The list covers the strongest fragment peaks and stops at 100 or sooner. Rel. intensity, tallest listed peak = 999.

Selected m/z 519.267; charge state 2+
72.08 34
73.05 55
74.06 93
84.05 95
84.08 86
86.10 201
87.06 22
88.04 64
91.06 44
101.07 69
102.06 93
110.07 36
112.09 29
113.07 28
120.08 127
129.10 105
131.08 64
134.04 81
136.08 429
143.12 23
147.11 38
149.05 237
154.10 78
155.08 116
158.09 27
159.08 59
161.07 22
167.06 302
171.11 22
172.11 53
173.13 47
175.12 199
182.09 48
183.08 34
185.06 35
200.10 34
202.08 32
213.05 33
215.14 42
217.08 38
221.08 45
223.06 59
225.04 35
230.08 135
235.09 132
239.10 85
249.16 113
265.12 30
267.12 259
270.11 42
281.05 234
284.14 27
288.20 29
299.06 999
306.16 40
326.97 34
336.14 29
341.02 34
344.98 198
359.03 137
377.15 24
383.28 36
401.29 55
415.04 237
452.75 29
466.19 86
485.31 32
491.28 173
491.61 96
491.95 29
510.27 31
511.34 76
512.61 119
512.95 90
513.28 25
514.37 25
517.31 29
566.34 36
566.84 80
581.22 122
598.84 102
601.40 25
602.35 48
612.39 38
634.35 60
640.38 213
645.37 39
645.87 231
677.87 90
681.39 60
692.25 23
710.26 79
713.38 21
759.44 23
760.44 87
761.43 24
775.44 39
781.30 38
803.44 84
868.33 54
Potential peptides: {"RLLQEYTD": "tentative"}
Measured neutral mass: 1036.519 Da
Ion assignments:
| m/z | ion |
|---|---|
| 134.04 | y1 |
| 235.09 | y2 |
| 383.28 | b3 |
| 511.34 | b4 |
| 640.38 | b5 |
| 803.44 | b6 |
| 452.75 | b7^2+ |
| 217.08 | y2-18 |
| 612.39 | a5 |
| 775.44 | a6 |
| 74.06 | imm(T) |
| 84.05 | imm(E-18) |
| 86.10 | imm(L/I) |
| 88.04 | imm(D) |
| 101.07 | imm(Q) |
| 102.06 | imm(E) |
| 112.09 | imm(R-17) |
| 136.08 | imm(Y) |

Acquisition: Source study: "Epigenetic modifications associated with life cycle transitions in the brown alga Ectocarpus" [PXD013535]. The sample was prepared from Ectocarpus siliculosus. Experimental condition: strain: Ec32; material: histones from isolated nuclei; extract: acid-extracted histones, SDS-PAGE gel band, protease digest. The peptides come from proteins digested with trypsin. Fragmentation was carried out by HCD, with Q Exactive HF-X as the instrument.